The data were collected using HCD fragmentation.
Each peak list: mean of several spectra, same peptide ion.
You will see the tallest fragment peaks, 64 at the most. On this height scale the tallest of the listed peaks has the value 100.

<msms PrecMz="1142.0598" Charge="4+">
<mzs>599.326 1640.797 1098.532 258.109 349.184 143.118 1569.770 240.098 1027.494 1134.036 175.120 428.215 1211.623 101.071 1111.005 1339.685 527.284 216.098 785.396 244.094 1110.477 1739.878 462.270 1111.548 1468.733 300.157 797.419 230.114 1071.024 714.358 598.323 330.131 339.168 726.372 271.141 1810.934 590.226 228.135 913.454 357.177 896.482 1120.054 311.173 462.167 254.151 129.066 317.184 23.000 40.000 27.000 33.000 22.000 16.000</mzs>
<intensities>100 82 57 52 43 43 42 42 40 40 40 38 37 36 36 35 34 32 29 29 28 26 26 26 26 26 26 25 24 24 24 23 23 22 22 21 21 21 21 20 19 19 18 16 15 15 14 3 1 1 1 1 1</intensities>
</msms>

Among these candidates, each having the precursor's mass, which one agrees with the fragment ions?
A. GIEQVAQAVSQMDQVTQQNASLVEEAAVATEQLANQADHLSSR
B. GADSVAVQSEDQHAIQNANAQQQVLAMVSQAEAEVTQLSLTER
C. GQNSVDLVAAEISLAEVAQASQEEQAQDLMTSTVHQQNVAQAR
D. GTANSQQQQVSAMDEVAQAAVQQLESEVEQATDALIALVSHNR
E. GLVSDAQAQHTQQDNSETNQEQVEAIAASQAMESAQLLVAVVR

It is A, GIEQVAQAVSQMDQVTQQNASLVEEAAVATEQLANQADHLSSR. For the b and y ions, the match counts are 24 for A, 3 for B, 3 for C, 2 for D and 1 for E.

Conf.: firm
Peak assignments: y5 = 599.326, y15 = 1640.797, y10 = 1098.532, int EQ = 258.109, y3 = 349.184, a2 = 143.118, y14 = 1569.770, int EQ-H2O = 240.098, y9 = 1027.494, y1 = 175.120, b4 = 428.215, y11 = 1211.623, immonium Q = 101.071, y12 = 1339.685, b5 = 527.284, int SQ = 216.098, y7 = 785.396, int DQ = 244.094, y16 = 1739.878, y4 = 462.270, y13 = 1468.733, b3 = 300.157, b8 = 797.419, int TQ = 230.114, y6 = 714.358, b6 = 598.323, int EEA = 330.131, int EQV-H2O = 339.168, b7 = 726.372, int AQA = 271.141, y17 = 1810.934, int QV = 228.135, y8 = 913.454, int EQV = 357.177, b9 = 896.482, y21++ = 1120.054, int SQMD = 462.167